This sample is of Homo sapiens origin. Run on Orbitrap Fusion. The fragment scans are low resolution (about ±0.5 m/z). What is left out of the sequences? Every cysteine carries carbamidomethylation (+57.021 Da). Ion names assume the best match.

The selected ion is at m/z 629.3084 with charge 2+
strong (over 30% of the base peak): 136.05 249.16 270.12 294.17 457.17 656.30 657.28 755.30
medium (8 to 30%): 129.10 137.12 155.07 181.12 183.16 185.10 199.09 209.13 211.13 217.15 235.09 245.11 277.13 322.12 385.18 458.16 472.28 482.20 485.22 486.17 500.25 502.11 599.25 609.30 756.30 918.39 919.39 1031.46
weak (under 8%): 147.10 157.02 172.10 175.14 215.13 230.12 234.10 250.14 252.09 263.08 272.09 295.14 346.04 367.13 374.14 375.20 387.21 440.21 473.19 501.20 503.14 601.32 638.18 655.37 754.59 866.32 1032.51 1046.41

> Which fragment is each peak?
y1 +K[Label:13C(6)15N(2)]	155.07
y2 +D	270.12
y3 +D	385.18
y4 +D	500.25
y5 +V	599.25
y6 +G	656.30
y7 +V	755.30
y8 +Y	918.39
y9 +L	1031.46
y2-H2O	252.09
y3-H2O	367.13
y4-H2O	482.20
y6-H2O	638.18
b2-H2O	209.13
b3-H2O	322.12
b4-H2O	485.22
a2	199.09
immonium Y	136.05
y4 13C	501.20
y6 13C	657.28
y7 13C	756.30
y8 13C	919.39
y9 13C	1032.51

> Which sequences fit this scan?
EPLYVGVDDDK[Label:13C(6)15N(2)] (prob. 99%)

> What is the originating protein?
ATP-dependent RNA helicase DDX18 (DDX18, Q9NVP1), residues 382 to 392.

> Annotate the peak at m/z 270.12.
What appears at m/z 270.12 is y2, namely the last 2 residues (DK), charge 1+.